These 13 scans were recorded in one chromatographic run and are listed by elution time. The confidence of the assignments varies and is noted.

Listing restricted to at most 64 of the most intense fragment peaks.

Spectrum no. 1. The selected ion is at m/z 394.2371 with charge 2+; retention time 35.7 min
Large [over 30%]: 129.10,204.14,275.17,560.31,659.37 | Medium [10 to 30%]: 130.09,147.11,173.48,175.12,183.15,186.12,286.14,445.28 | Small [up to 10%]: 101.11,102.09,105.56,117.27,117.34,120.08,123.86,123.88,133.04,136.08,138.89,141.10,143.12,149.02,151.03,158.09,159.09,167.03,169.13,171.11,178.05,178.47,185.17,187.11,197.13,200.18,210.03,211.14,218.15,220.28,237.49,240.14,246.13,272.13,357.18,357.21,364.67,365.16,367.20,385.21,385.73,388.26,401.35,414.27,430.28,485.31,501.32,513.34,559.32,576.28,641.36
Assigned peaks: 147.11 -> y1, 204.14 -> y2, 275.17 -> y3, 388.26 -> y4, 445.28 -> y5, 560.31 -> y6, 659.37 -> y7, 641.36 -> b7, 129.10 -> y1-H2O, 130.09 -> y1-NH3, 186.12 -> y2-H2O, 187.11 -> y2-NH3, 211.14 -> b2-NH3, 101.11 -> a1, 200.18 -> a2, 385.73 -> precursor-NH3++, 143.12 -> int GL-CO, 171.11 -> int GL, 272.13 -> int VDG, 286.14 -> int DGL, 357.18 -> int DGLA, 385.21 -> int VDGL
Match: KVDGLAGK
Confidence: high
Calculated mass: 786.4600 Da
Mass error: -0.4 ppm
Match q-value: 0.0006
Source protein: Uncharacterized protein (DVU_0133, Q72FT0)

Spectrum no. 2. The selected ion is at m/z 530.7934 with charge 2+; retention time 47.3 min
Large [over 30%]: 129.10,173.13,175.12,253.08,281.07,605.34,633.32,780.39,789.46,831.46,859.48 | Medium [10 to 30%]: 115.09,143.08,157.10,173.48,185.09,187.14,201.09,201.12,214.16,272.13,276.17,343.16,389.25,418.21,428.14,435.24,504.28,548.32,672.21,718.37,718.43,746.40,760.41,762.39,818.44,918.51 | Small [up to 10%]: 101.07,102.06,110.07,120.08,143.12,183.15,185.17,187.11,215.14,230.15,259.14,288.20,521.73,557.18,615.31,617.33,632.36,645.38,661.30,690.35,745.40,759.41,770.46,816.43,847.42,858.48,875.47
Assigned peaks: 175.12 -> y1, 435.24 -> y3, 548.32 -> y4, 605.34 -> y5, 718.43 -> y6, 789.46 -> y7, 918.51 -> y8, 143.08 -> b2, 272.13 -> b3, 343.16 -> b4, 418.21 -> y3-NH3, 115.09 -> a2, 102.06 -> imm E
Match: AAEALGLPYR
Confidence: high
Calculated mass: 1059.5713 Da
Mass error: +0.9 ppm
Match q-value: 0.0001
Source protein: Biotin-protein ligase N-terminal domain-containing protein (DVU_0731, Q72E48)

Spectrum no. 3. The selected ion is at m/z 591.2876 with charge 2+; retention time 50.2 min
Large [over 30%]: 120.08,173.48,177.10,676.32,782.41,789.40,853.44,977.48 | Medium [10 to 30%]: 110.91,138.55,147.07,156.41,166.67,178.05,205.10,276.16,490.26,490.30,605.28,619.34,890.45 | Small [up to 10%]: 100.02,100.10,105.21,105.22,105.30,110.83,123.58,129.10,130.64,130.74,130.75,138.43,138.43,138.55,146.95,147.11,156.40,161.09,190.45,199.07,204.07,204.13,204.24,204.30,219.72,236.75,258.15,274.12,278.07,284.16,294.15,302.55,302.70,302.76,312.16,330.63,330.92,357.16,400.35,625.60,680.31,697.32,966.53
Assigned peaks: 147.11 -> y1, 276.16 -> y2, 490.26 -> y4, 605.28 -> y5, 676.32 -> y6, 789.40 -> y7, 890.45 -> y8, 977.48 -> y9, 205.10 -> b2, 129.10 -> y1-H2O, 258.15 -> y2-H2O, 274.12 -> b3-H2O, 177.10 -> a2, 120.08 -> imm F
Match: GFSTLADDVEK
Confidence: high
Calculated mass: 1180.5612 Da
Mass error: -0.5 ppm
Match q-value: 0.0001
Source protein: Arginine N-succinyltransferase, beta subunit, putative (DVU_1592, Q72BP2)
Another precursor seems to contribute: ESLAYELTTR (2+), giving 490.30 -> y4, 619.34 -> y5, 782.41 -> y6, 853.44 -> y7, 966.53 -> y8

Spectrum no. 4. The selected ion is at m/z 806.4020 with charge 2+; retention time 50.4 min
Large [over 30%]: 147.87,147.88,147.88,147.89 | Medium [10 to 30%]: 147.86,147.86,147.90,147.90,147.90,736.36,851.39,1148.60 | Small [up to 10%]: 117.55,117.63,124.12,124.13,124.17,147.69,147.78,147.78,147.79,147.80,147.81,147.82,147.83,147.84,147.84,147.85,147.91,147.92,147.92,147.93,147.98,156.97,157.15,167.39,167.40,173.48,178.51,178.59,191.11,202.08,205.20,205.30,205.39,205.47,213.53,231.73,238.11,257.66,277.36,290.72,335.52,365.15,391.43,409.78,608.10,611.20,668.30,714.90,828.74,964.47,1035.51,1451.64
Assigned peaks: 736.36 -> y7, 851.39 -> y8, 964.47 -> y9, 1035.51 -> y10, 1148.60 -> y11, 202.08 -> b2, 365.15 -> b3
Match: SNYVLALDQGTTSSR
Confidence: fairly high
Calculated mass: 1610.7900 Da
Mass error: -0.4 ppm
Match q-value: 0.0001
Source protein: Glycerol kinase (glpK, Q726H4)

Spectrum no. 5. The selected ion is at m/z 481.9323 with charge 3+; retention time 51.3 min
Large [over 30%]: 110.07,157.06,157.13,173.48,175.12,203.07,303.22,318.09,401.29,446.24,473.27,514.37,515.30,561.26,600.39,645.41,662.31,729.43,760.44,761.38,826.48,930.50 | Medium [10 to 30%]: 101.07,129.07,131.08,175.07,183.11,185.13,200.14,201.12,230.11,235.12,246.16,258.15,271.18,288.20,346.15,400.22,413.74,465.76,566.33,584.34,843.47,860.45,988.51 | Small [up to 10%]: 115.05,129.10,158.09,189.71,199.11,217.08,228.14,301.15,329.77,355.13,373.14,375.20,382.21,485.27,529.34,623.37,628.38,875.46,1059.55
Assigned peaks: 175.12 -> y1, 246.16 -> y2, 375.20 -> y3, 446.24 -> y4, 561.26 -> y5, 662.31 -> y6, 761.38 -> y7, 860.45 -> y8, 988.51 -> y10, 1059.55 -> y11, 185.13 -> b2, 584.34 -> b7, 158.09 -> y1-NH3, 566.33 -> b7-H2O, 157.13 -> a2, 228.14 -> int GAV, 230.11 -> int TAG, 301.15 -> int TAGA
Match: ALVTAGAVVTDAEAR
Confidence: high
Calculated mass: 1442.7729 Da
Mass error: +1.5 ppm
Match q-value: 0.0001
Source protein: Periplasmic chaperone PpiD (DVU_1065, Q72D64)
Another precursor seems to contribute: HPEALQLR (2+), giving 235.12 -> b2, 288.20 -> y2, 529.34 -> y4, 600.39 -> y5, 729.43 -> y6, 826.48 -> y7

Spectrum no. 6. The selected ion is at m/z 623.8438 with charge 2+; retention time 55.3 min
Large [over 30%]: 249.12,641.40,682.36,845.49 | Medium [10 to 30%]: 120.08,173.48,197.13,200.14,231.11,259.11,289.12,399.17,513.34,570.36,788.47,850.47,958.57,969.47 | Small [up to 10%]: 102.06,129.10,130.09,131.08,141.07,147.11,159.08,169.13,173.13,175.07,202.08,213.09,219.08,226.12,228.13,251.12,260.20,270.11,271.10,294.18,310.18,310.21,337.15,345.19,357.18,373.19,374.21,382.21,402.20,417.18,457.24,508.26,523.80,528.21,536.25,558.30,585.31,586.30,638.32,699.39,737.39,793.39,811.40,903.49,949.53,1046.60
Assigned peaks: 147.11 -> y1, 260.20 -> y2, 513.34 -> y5, 570.36 -> y6, 641.40 -> y7, 788.47 -> y8, 845.49 -> y9, 958.57 -> y10, 175.07 -> b2, 289.12 -> b3, 402.20 -> b4, 129.10 -> y1-H2O, 130.09 -> y1-NH3, 271.10 -> b3-H2O, 374.21 -> a4, 226.12 -> int AGP, 373.19 -> int FAGP, 120.08 -> imm F
Match: SSNIGFAGPGVIK
Confidence: high
Calculated mass: 1245.6717 Da
Mass error: +1.1 ppm
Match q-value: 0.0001
Source protein: Acetyl-coenzyme A carboxylase carboxyl transferase subunits beta/alpha (DVU_2225, Q729X2)
Another precursor seems to contribute: VTPVLVTQDFK (2+), giving 294.18 -> y2, 638.32 -> y5, 737.39 -> y6, 850.47 -> y7, 949.53 -> y8, 1046.60 -> y9

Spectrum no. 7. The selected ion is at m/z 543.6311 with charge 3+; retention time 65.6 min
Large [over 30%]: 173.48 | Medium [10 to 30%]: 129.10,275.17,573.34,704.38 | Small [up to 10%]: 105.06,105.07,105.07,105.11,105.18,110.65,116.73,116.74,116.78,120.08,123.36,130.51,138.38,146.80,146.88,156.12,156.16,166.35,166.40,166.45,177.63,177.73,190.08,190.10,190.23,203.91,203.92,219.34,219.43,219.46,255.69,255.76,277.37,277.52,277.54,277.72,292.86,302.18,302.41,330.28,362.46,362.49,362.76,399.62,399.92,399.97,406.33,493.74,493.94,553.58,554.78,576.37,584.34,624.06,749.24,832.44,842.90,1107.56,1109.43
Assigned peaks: 275.17 -> y3, 573.34 -> y6, 704.38 -> y7, 832.44 -> y8, 584.34 -> b5, 129.10 -> y1-H2O
Match: VNKEIVNQMNLAGAK
Confidence: fairly high
Calculated mass: 1627.8716 Da
Mass error: -0.1 ppm
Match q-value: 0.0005
Source protein: Acetylglutamate kinase (argB, Q72C18)

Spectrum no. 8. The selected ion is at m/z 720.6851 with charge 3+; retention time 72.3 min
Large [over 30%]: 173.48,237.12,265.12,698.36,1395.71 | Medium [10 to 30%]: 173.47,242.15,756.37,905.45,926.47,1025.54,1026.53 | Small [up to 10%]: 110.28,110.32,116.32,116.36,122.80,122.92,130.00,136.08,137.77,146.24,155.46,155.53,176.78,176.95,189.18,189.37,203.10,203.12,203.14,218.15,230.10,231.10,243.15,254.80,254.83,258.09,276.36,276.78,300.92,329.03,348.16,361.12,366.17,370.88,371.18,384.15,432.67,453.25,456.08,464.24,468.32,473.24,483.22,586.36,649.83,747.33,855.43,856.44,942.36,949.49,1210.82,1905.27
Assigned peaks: 756.37 -> y7, 926.47 -> y9, 1025.54 -> y10, 649.83 -> y12++, 1395.71 -> y13, 698.36 -> y13++, 265.12 -> b2, 366.17 -> b3, 473.24 -> y5-H2O, 348.16 -> b3-H2O, 747.33 -> b8-H2O, 237.12 -> a2, 203.10 -> int TE-CO, 230.10 -> int PC(+57.02)-CO, 231.10 -> int TE, 258.09 -> int PC(+57.02), 371.18 -> int PC(+57.02)L, 136.08 -> imm Y
Match: TYTEGGGVPC(+57.02)LVAVHQDATGK
Confidence: fairly high
Calculated mass: 2159.0317 Da
Mass error: +0.8 ppm
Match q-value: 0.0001
Source protein: Ketol-acid reductoisomerase (NADP(+)) (ilvC, Q72CA6)
Another precursor seems to contribute: AAVILISDGEANVGM(+15.99)DPVTAAK (3+), giving 218.15 -> y2, 242.15 -> b3, 468.32 -> b5, 586.36 -> y6, 905.45 -> y9

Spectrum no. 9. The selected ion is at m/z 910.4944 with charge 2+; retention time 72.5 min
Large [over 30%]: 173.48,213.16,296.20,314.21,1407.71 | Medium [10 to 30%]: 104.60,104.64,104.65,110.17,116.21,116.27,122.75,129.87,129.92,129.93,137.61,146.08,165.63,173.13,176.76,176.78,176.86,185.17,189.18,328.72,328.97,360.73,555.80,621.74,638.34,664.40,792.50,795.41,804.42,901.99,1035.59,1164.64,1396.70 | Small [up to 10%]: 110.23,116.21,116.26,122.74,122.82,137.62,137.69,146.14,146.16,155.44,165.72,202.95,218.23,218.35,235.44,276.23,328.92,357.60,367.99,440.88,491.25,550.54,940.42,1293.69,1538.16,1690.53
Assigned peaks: 664.40 -> y6, 792.50 -> y7, 1035.59 -> y9, 1164.64 -> y10, 1407.71 -> y12, 804.42 -> y14++, 213.16 -> b2, 314.21 -> b3, 638.34 -> y11-NH3++, 795.41 -> y14-H2O++, 296.20 -> b3-H2O, 185.17 -> a2, 901.99 -> precursor-NH3++
Match: VLTVDQENEKFTLGVK
Confidence: fairly high
Calculated mass: 1818.9727 Da
Mass error: +0.8 ppm
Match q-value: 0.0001
Source protein: Small ribosomal subunit protein bS1 (rpsA, Q726F8)

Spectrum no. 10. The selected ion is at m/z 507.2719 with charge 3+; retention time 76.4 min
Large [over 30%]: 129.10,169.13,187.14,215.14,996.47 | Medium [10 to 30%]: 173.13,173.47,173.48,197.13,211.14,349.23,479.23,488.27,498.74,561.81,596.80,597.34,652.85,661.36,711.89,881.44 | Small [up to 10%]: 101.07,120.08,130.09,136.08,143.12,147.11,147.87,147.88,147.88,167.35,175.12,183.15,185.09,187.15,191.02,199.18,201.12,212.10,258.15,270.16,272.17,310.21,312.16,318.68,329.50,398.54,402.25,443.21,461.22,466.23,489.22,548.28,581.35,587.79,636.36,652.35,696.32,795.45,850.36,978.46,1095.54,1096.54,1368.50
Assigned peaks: 147.11 -> y1, 466.23 -> y4, 696.32 -> y6, 881.44 -> y8, 996.47 -> y9, 498.74 -> y9++, 1095.54 -> y10, 548.28 -> y10++, 596.80 -> y11++, 215.14 -> b2, 129.10 -> y1-H2O, 130.09 -> y1-NH3, 978.46 -> y9-H2O, 587.79 -> y11-H2O++, 197.13 -> b2-H2O, 310.21 -> b3-H2O, 187.14 -> a2, 183.15 -> int LP-CO, 211.14 -> int LP, 312.16 -> int PVD, 120.08 -> imm F, 1096.54 -> y10 isotope
Match: TLLPVDGKTEGFDK
Confidence: high
Calculated mass: 1518.7930 Da
Mass error: +0.6 ppm
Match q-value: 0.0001
Source protein: Conserved domain protein (DVU_0949, Q72DI0)

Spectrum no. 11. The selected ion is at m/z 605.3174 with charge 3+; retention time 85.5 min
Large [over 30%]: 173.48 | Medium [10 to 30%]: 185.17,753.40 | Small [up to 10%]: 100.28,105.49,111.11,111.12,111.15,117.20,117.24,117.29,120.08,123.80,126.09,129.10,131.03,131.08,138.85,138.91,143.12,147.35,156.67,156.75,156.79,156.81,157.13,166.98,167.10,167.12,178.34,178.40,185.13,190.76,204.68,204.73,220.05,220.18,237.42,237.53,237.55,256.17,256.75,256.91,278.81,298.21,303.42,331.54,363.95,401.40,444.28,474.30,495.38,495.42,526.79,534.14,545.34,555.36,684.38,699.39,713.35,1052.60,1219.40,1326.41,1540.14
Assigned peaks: 185.13 -> b2, 256.17 -> b3, 1052.60 -> b10, 167.12 -> b2-H2O, 157.13 -> a2
Match: LAALLLEQAEDSDRNR
Confidence: low

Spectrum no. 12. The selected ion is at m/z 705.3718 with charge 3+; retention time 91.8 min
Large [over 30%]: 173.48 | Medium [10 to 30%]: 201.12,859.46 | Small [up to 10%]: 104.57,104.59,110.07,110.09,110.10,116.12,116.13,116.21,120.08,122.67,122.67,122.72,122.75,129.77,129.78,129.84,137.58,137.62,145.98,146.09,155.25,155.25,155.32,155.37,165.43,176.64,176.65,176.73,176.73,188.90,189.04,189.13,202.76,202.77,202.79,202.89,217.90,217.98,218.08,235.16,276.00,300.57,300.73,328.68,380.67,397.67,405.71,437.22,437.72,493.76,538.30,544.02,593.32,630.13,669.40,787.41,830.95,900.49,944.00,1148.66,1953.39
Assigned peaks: 787.41 -> y7, 900.49 -> y8, 830.95 -> y16++, 859.46 -> y17++, 201.12 -> a2, 110.07 -> imm H
Match: DLPAGPDGAHGIIIGQELANR
Confidence: low

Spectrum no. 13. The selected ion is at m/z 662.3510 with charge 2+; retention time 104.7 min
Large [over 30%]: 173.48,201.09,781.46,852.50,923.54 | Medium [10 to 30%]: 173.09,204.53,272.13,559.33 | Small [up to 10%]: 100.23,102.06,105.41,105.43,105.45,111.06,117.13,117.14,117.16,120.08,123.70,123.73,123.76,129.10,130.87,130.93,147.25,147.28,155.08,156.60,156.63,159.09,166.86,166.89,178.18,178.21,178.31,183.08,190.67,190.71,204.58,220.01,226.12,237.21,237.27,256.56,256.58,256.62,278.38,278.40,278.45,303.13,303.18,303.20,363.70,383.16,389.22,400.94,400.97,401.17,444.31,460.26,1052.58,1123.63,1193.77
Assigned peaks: 781.46 -> y7, 852.50 -> y8, 923.54 -> y9, 1052.58 -> y10, 1123.63 -> y11, 201.09 -> b2, 272.13 -> b3, 401.17 -> b4, 129.10 -> y1-H2O, 183.08 -> b2-H2O, 383.16 -> b4-H2O, 102.06 -> a1, 173.09 -> a2, 389.22 -> int AGLF, 120.08 -> imm F
Match: EAAEAAGLFAVFK
Confidence: fairly high
Calculated mass: 1322.6871 Da
Mass error: +0.3 ppm
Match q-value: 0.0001
Source protein: 2-dehydro-3-deoxyphosphooctonate aldolase (kdsA, P61654)

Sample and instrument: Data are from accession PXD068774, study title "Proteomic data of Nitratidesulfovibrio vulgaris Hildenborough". This one is from Nitratidesulfovibrio vulgaris str. Hildenborough. Cell pellets freeze-thaw lysed, deoxycholate, DTT/IAA, in-solution trypsin digestion, BSA spike, C18 ziptip desalting; nanoLC C18 120-min gradient, Orbitrap Fusion positive mode, CID MS2 in ion trap, label-free. Recorded for this sample: strain: Hildenborough DSM 644; material: whole cell pellet; treatment: no sulfamethoxazole; dose: 0 µM; medium: hydrogen, acetate, sulfate; time: day 31, late stationary phase; extract: tryptic digest of crude extract. The sample was digested using trypsin. Fragmentation: HCD; instrument: Orbitrap Fusion.